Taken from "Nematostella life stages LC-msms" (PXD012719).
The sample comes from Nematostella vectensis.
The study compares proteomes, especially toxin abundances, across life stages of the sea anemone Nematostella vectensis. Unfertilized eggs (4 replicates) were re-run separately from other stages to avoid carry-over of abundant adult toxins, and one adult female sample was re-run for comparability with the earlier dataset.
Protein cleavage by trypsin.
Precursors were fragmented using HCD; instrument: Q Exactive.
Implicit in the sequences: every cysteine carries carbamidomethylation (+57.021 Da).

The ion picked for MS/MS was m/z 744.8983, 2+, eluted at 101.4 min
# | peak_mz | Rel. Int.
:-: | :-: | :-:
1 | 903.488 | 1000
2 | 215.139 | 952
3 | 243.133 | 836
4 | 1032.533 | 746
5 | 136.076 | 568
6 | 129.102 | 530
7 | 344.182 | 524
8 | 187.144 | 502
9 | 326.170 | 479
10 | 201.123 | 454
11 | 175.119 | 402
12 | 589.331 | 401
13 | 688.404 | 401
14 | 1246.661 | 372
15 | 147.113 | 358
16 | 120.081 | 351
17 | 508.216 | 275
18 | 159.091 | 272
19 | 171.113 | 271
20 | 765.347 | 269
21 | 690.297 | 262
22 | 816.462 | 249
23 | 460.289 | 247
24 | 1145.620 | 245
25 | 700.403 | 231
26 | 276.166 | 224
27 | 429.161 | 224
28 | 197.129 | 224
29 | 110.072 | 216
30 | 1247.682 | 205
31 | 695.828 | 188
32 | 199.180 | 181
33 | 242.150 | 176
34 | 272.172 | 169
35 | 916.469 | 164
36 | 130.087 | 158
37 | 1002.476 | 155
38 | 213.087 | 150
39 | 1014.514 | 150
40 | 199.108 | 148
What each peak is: [(175.12, "y1 +R"), (276.17, "y2 +T"), (460.29, "y4 +AL"), (589.33, "y5 +E"), (688.40, "y6 +V"), (816.46, "y7 +Q"), (903.49, "y8 +S"), (1032.53, "y9 +E"), (1145.62, "y10 +L"), (1246.66, "y11 +T"), (243.13, "b2 +LE"), (344.18, "b3 +T"), (1014.51, "y9-18"), (326.17, "b3-18"), (215.14, "a2")]
Call: LETLESQVEALTR
Assignment confidence: 99%
Chemical formula: C63H109N17O24 | Monoisotopic mass: 1487.7831 Da | Intensity explained: 52% | Bond coverage: 10 of 12 | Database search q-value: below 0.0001 | Species: Nematostella vectensis | Order not fixed by the main ion series: L1-E2, A10-L11